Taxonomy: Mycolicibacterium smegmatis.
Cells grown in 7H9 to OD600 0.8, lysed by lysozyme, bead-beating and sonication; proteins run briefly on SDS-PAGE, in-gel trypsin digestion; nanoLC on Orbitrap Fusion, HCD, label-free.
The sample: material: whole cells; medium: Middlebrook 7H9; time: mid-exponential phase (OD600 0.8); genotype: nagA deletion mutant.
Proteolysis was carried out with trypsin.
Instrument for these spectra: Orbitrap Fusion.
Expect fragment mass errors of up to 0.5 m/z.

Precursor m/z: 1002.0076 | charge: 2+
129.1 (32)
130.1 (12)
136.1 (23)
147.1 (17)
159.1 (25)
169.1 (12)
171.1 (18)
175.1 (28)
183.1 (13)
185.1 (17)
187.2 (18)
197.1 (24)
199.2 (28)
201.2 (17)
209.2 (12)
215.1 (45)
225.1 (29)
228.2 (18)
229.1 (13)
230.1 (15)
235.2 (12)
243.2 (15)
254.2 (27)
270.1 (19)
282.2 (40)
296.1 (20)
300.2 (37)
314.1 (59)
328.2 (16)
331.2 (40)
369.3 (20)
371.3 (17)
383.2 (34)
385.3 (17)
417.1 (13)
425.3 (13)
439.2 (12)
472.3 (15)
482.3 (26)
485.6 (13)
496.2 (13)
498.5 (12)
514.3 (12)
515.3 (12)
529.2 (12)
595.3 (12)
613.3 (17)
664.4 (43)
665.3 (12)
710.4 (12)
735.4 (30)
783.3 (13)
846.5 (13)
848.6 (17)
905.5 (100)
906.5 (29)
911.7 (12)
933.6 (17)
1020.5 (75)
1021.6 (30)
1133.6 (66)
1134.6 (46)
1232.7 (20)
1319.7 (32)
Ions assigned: 175.1 y1; 331.2 y3; 664.4 y6; 735.4 y7; 848.6 y8; 905.5 y9; 1020.5 y10; 1133.6 y11; 1232.7 y12; 1319.7 y13; 243.2 b2; 300.2 b3; 371.3 b4; 314.1 y3-17; 225.1 b2-18; 282.2 b3-18; 215.1 a2; 665.3 y6 isotope; 906.5 y9 isotope; 1021.6 y10 isotope; 1134.6 y11 isotope
Rank 1: EIGAPTDSVLDGLAGFEGVR
Certainty: 0.99
PTMs: none; Share of listed intensity explained: 53%; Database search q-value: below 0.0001; From protein: UDP-N-acetylmuramate--L-alanine ligase (murC, A0R015); Neutral mass: 2002.001 Da; Residues the ladder does not order: E1-I2, P5-D7, G15-E17, G18-V19